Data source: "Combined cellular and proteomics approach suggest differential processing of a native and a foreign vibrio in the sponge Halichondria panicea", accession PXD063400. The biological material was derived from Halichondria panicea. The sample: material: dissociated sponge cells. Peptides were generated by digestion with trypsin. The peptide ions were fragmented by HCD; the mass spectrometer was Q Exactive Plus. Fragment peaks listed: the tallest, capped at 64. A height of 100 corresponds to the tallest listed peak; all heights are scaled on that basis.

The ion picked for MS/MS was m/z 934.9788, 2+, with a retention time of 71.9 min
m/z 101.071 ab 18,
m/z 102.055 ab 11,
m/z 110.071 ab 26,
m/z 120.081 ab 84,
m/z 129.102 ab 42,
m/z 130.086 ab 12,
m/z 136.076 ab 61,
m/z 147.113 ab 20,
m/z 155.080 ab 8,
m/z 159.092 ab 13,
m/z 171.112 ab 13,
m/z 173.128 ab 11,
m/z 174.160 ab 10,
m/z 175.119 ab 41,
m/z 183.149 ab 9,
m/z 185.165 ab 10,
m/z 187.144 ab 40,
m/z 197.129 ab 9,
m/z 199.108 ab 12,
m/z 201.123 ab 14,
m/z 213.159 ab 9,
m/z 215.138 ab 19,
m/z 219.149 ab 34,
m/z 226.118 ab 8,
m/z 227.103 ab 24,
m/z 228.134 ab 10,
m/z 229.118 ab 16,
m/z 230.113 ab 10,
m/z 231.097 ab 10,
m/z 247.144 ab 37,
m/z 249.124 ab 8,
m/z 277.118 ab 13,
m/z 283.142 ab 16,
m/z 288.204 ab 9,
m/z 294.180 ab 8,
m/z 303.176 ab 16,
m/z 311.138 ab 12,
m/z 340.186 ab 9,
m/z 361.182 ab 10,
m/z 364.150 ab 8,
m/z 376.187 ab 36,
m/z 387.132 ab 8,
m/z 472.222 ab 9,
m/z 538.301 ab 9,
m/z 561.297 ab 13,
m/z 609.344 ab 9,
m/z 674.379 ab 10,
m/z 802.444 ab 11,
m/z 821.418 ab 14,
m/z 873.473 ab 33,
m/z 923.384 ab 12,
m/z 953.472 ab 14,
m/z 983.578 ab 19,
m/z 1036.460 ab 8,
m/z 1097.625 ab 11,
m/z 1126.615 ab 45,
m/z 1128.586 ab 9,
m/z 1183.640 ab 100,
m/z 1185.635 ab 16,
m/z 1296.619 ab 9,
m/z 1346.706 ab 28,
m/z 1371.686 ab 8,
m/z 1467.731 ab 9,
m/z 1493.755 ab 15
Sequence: FVEFYGPGVAQLSIADR
Probability correct: 99%
Elemental formula: C87H129N21O25
Calculated mass: 1867.9468 Da
Error: -2.0 ppm
Bond coverage: 11 of 16
Protein match: Cytoplasmic aconitate hydratase (A0A6G6CSS7)
Neutral mass: 1867.943 Da
Residues whose order the peaks leave open: F1-V2, P7-V9, S13-I14, A15-D16
Peak annotations: 101.071 (Q immonium), 102.055 (E immonium), 120.081 (F immonium), 136.076 (Y immonium), 155.080 (int(GP)), 171.112 (int(VA)), 173.128 (int(LS-CO)), 175.119 (y1), 201.123 (int(LS)), 219.149 (a2), 228.134 (int(GVA)), 229.118 (int(VE)), 247.144 (b2), 249.124 (int(EF-CO)), 277.118 (int(EF)), 283.142 (int(FY-CO)), 311.138 (int(FY)), 361.182 (y3), 376.187 (b3), 561.297 (y5), 674.379 (y6), 802.444 (y7), 873.473 (y8), 1126.615 (y11), 1183.640 (y12), 1346.706 (y13), 1493.755 (y14)